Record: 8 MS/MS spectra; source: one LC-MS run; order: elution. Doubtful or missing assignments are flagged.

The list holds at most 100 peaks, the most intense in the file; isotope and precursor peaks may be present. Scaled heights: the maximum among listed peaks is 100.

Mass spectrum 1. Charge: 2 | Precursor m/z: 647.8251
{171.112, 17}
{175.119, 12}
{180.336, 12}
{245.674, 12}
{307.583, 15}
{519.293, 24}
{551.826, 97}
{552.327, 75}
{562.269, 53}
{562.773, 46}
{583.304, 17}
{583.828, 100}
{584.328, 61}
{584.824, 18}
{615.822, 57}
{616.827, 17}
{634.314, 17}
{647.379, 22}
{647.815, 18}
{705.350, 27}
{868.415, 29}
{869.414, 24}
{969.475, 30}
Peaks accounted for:
y1	175.119
y4	519.293
y5	634.314
y6	705.350
y7	868.415
y8	969.475
y10^2	562.269
b2	171.112
y10^2+i	562.773
y7+i	869.414
Possible sequences:
#1 GIGPTYADKSER at M+1	near certain, 99%
Modified residues: none

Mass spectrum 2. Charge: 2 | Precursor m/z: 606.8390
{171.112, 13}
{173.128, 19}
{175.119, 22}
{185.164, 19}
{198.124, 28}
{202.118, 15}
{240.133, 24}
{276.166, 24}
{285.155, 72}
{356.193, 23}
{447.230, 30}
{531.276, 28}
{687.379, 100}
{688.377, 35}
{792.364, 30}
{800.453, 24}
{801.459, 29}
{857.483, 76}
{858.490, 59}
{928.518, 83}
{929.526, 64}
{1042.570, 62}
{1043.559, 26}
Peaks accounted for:
y1	175.119
y7	687.379
y9	857.483
y10	928.518
y11	1042.570
b1	171.112
b2	285.155
b3	356.193
y7+i	688.377
y9+i	858.490
y10+i	929.526
Possible sequences:
#1 [+57.0215]-LNAGLGSLGTPR	very likely, 85%
#2 another sequence or form	long shot, 15%
Modified residues: carbamidomethylation on the N-terminus

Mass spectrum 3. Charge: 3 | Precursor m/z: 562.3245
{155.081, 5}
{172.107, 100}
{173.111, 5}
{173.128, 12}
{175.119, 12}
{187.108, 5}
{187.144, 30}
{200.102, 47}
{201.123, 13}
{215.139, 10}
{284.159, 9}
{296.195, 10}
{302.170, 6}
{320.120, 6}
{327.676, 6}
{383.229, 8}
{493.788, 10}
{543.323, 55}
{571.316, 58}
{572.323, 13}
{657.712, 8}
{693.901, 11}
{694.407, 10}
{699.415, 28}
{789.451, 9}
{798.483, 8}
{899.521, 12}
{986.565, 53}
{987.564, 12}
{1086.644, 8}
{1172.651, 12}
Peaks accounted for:
y1	175.119
y5	571.316
y7	798.483
y8	899.521
y9^2	493.788
y10^2	543.323
y11	1172.651
y13^2	693.901
b2	200.102
b7	699.415
b10	986.565
a2	172.107
internal-VT-28	173.128
internal-SV	187.108
internal-TL-28	187.144
internal-VT	201.123
internal-TL	215.139
internal-TLS-18	284.159
internal-TLS	302.170
a2+i	173.111
y5+i	572.323
y13^2+i	694.407
b10+i	987.564
Possible sequences:
#1 [+57.0215]-AAVTLSVSTVKPLGER	likely, 70%
#2 another sequence or form	long shot, 30%

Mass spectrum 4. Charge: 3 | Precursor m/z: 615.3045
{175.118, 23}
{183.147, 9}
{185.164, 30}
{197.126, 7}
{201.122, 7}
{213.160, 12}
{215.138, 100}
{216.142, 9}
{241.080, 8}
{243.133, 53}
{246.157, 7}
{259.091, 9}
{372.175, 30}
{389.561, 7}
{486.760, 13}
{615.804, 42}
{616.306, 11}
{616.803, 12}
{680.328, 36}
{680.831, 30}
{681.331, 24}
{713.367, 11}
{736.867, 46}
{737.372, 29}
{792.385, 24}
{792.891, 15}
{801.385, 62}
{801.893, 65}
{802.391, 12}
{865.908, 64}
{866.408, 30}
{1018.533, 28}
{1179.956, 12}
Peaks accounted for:
y1	175.118
y2	246.157
y8^2	486.760
y11^2	680.328
y12^2	736.867
y13^2	801.385
y14^2	865.908
b2	243.133
b3	372.175
y6-17	713.367
y13-18^2	792.385
a2	215.138
internal-EE-18	241.080
internal-EE	259.091
a2+i	216.142
y11^2+i	680.831
y11^2+2i	681.331
y12^2+i	737.372
y13-18^2+i	792.891
y13^2+i	801.893
y13^2+2i	802.391
y14^2+i	866.408
Possible sequences:
#1 IEELEEEVE[+14.0157]AERQAR	toss-up, 50%
#2 IEELEEEVEAER[+14.0157]QAR	long shot, 15%
#3 IEELEEEVEAE[+14.0157]RQAR	long shot, 10%
#4 another sequence or form	long shot, 25%
The peaks do not settle the modification site.

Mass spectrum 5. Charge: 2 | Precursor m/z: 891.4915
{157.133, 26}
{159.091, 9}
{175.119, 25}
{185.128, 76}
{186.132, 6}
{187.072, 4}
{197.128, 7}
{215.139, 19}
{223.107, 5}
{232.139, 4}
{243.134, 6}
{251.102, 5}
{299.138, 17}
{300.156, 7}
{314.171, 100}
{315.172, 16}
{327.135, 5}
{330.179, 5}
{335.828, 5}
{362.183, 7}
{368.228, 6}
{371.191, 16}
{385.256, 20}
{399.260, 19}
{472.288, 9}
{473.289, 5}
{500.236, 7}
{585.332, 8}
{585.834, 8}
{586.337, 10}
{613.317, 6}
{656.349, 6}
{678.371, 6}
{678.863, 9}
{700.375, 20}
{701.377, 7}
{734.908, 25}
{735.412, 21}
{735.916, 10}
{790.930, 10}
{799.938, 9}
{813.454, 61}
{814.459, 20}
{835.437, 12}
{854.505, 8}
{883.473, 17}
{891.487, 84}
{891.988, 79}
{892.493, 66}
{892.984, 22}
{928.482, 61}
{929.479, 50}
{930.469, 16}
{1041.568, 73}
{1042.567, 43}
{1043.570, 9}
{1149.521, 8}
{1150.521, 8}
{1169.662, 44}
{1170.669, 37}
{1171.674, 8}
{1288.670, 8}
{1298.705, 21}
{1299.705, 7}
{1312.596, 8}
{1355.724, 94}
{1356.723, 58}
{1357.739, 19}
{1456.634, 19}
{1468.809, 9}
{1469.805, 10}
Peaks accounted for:
y1	175.119
y3	385.256
y4	472.288
y6	700.375
y7	813.454
y8	928.482
y9	1041.568
y10	1169.662
y10^2	585.332
y11	1298.705
y12	1355.724
y12^2	678.371
y13	1468.809
y13^2	734.908
b3	314.171
b6	613.317
b8	854.505
y3-17	368.228
precursor^2	891.487
internal-GE	187.072
internal-IGE	300.156
internal-GE[+14.0157]IG	371.191
b3+i	315.172
y4+i	473.289
y10^2+i	585.834
y10^2+2i	586.337
y6+i	701.377
y13^2+i	735.412
y13^2+2i	735.916
y7+i	814.459
precursor^2+i	891.988
precursor^2+2i	892.493
y8+i	929.479
y9+i	1042.567
y9+2i	1043.570
y10+i	1170.669
y10+2i	1171.674
y11+i	1299.705
y12+i	1356.723
y13+i	1469.805
Possible sequences:
#1 LGE[+14.0157]IGEKLDLNNSPLR	toss-up, 50%
#2 another sequence or form	toss-up, 50%

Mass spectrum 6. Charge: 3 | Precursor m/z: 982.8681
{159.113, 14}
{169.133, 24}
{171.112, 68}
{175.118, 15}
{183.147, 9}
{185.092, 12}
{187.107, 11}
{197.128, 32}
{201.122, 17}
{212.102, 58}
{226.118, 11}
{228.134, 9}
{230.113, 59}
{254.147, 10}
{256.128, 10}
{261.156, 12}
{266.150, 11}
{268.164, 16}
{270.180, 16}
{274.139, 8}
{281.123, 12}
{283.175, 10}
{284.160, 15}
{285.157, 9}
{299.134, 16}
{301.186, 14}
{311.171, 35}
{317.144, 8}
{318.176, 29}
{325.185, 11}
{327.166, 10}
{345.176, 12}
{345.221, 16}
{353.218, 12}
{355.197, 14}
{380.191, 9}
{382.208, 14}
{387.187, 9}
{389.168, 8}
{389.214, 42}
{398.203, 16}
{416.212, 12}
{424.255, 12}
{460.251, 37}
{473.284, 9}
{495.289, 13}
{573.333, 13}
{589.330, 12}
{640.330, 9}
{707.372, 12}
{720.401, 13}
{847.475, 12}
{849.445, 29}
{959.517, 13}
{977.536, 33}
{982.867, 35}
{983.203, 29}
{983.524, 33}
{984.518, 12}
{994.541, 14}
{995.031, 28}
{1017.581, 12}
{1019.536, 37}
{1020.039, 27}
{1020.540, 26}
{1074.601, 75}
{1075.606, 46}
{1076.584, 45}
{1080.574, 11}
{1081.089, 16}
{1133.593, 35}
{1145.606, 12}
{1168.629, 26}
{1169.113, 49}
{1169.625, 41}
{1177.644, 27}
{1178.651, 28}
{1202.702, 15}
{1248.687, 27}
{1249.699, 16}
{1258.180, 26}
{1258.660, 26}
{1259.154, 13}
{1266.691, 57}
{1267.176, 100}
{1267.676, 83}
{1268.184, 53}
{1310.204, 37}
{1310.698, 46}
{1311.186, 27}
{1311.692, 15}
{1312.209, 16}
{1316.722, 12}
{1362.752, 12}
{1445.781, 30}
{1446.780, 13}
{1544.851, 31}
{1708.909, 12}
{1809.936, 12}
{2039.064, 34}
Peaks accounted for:
y2	261.156
y3	318.176
y4	389.214
y5	460.251
y6	573.333
y7	720.401
y8	849.445
y9	977.536
y11	1177.644
y11^2	589.330
y12	1248.687
y19^2	994.541
y21^2	1080.574
b2	171.112
b3	270.180
y9-18	959.517
b4-18	353.218
b5-18	424.255
b7-18	640.330
internal-PIG	268.164
internal-KTA-18	283.175
internal-KTA	301.186
internal-DTK-18	327.166
internal-DTK	345.176
internal-VTAD	387.187
internal-TADT	389.168
internal-ADTK	416.212
y11+i	1178.651
y12+i	1249.699
Possible sequences:
#1 AVVTADTKTAPIGTEELASLKEFIAAGNK at M+1	near certain, 99%
Modified residues: none

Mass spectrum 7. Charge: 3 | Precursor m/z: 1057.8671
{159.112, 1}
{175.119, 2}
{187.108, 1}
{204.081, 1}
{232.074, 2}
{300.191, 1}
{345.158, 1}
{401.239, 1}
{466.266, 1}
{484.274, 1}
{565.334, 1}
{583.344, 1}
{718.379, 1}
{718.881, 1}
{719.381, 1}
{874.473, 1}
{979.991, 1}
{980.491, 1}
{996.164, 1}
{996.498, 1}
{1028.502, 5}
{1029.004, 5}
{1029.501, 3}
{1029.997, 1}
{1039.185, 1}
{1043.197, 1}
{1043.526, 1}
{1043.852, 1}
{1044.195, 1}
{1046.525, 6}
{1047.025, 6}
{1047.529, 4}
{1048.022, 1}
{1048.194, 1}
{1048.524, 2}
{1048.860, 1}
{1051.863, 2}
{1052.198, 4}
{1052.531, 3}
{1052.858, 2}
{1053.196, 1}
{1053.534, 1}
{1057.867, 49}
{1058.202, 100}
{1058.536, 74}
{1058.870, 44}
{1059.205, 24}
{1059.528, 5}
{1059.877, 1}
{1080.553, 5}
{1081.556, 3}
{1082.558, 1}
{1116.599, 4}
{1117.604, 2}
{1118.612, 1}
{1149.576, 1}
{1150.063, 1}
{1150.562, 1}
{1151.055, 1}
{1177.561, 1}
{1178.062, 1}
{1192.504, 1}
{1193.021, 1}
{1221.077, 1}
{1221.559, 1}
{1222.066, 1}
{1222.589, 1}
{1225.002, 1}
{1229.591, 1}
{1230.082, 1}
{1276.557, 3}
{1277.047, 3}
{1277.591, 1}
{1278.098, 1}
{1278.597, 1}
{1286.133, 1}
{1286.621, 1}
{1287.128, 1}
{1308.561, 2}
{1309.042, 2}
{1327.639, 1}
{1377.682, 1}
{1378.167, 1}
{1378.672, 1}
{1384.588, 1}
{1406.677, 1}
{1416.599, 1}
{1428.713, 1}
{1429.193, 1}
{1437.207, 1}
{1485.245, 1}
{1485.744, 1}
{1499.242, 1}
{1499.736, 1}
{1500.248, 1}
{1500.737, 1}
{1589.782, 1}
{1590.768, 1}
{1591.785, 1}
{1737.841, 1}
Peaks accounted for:
y1	175.119
y8	874.473
y10	1116.599
y15	1589.782
y20^2	1046.525
y25^2	1286.133
b2	187.108
b3	300.191
b4	401.239
b11	1080.553
b15^2	718.379
b21^2	1028.502
b30^2	1499.242
y23-17^2	1177.561
b5-18	484.274
b6-18	583.344
a2	159.112
precursor-18^3	1051.863
precursor-17^3	1052.198
precursor^3	1057.867
b15^2+i	718.881
b15^2+2i	719.381
b21^2+i	1029.004
b21^2+2i	1029.501
b21^2+3i	1029.997
y20^2+i	1047.025
y20^2+2i	1047.529
y20^2+3i	1048.022
precursor-17^3+i	1052.531
precursor-17^3+2i	1052.858
precursor-17^3+3i	1053.196
precursor^3+i	1058.202
precursor^3+2i	1058.536
precursor^3+3i	1058.870
b11+i	1081.556
b11+2i	1082.558
y10+i	1117.604
y10+2i	1118.612
y23-17^2+i	1178.062
b30^2+i	1499.736
b30^2+2i	1500.248
b30^2+3i	1500.737
Possible sequences:
#1 SVITTVVTAADAAGRFPSSSDLESVQGSIQR + a sodium ion in place of a proton (+21.982 Da) (site open)	toss-up, 40%
#2 another sequence or form	toss-up, 60%

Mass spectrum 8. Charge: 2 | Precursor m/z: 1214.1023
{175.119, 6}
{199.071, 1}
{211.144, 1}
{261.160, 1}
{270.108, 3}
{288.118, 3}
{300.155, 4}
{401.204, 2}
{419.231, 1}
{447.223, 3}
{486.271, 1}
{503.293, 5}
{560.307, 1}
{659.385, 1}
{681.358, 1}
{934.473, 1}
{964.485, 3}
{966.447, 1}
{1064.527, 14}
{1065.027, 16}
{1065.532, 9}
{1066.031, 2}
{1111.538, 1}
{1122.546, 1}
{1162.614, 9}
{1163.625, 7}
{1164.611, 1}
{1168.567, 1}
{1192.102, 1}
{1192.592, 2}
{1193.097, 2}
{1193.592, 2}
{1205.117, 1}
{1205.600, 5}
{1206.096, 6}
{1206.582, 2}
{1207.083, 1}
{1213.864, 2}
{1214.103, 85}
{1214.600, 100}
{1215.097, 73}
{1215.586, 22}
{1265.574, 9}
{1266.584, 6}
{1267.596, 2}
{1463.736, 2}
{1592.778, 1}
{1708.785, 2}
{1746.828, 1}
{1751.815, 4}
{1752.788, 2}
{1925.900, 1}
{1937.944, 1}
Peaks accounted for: nothing assigned
Possible sequences: no peptide assigned

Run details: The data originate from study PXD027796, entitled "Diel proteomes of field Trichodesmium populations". Field populations of the nitrogen-fixing cyanobacterium Trichodesmium were sampled over a diel cycle in the subtropical Atlantic to follow day-night oscillations of the proteome. Colonies were collected in biological triplicate at several time points, and the study asks how photosynthesis and nitrogen fixation can occur together during the day. Sample details: organism: Trichodesmium; material: colonies of mixed morphology; setting: open ocean surface, subtropical Atlantic; extract: SDS protein extract, tryptic digest. enzyme=trypsin. Note that the instrument was Q Exactive HF.